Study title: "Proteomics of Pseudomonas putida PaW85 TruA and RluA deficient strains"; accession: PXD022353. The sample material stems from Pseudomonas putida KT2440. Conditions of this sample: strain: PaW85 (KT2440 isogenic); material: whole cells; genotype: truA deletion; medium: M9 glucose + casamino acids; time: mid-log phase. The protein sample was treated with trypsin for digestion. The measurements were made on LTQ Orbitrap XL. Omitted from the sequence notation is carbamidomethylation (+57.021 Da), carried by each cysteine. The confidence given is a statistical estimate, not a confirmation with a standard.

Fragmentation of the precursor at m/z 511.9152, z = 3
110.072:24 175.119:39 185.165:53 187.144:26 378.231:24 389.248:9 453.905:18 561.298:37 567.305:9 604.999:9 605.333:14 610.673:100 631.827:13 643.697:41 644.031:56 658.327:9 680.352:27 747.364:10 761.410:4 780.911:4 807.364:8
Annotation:
mz,ion
175.119,y1
389.248,y3
561.298,y5
658.327,b6
747.364,y7
Best candidate: AMRDIAEGEGDLTR
P(correct): 0.90
Chemical formula: C61H104N20O24S
Precursor mass error: -1.0 ppm
Intensity explained: 20%
Cleavages seen: 5 of 13
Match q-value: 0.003
Protein: Methyl-accepting chemotaxis protein McpA (mcpA, Q88KP1)
Position in protein: 324-337
Species: Pseudomonas putida
Stretches of unproven order: A1-A6, G8-E9, G10-D11, L12-T13